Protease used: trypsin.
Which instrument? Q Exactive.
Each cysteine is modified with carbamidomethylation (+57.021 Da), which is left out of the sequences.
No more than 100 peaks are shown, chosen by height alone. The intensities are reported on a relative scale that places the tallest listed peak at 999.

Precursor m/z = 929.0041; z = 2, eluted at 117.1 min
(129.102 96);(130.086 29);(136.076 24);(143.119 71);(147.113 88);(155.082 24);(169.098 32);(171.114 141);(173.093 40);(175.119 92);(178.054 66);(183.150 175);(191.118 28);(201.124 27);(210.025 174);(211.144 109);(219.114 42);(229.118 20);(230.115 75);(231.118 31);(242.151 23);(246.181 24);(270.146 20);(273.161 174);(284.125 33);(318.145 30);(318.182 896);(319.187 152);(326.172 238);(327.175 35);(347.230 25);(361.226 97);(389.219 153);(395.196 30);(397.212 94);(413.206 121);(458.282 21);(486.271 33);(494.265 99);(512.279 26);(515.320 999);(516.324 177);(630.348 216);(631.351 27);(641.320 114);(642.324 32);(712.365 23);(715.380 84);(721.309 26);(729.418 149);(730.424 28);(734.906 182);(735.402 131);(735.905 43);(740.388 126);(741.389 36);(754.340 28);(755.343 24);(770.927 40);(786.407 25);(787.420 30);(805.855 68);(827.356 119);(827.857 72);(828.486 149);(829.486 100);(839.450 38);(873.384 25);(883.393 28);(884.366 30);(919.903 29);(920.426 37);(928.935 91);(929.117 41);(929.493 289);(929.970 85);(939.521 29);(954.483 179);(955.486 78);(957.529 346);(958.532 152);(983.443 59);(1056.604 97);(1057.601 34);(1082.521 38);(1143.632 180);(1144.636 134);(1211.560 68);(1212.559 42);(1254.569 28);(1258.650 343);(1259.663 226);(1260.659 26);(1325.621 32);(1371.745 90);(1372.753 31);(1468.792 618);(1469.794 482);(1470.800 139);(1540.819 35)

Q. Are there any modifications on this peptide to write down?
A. No, none.

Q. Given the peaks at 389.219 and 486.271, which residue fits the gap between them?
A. Taking the difference yields 97.052, in agreement with proline (P), residue mass 97.053.

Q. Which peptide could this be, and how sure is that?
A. GLFAPIDSVEVVDPATVK 0.99

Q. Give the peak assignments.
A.
y1: 147.113
y2: 246.181
y3: 347.230
y5: 515.320
y6: 630.348
y7: 729.418
y8: 828.486
y9: 957.529
y10: 1056.604
y11: 1143.632
y12: 1258.650
y13: 1371.745
y14: 1468.792
y14^2: 734.906
b2: 171.114
b3: 318.182
b4: 389.219
b5: 486.271
y1-H2O: 129.102
y1-NH3: 130.086
y9-H2O: 939.521
a2: 143.119
a4: 361.226
internal AT-H2O: 155.082
internal AP: 169.098
internal AT: 173.093
internal PI-CO: 183.150
internal FA-CO: 191.118
internal TV: 201.124
internal PI: 211.144
internal FA: 219.114
internal ID: 229.118
internal PAT: 270.146
internal DPA: 284.125
internal PID: 326.172
internal APID: 397.212
internal PIDS: 413.206
internal PIDSVE: 641.320
b3 isotope: 319.187
internal PID isotope: 327.175
y5 isotope: 516.324
y6 isotope: 631.351
internal PIDSVE isotope: 642.324
y7 isotope: 730.424
y14^2 isotope: 735.402
y14^2 2nd isotope: 735.905
y8 isotope: 829.486
y9 isotope: 958.532
y10 isotope: 1057.601
y11 isotope: 1144.636
y12 isotope: 1259.663
y12 2nd isotope: 1260.659
y13 isotope: 1372.753
y14 isotope: 1469.794
y14 2nd isotope: 1470.800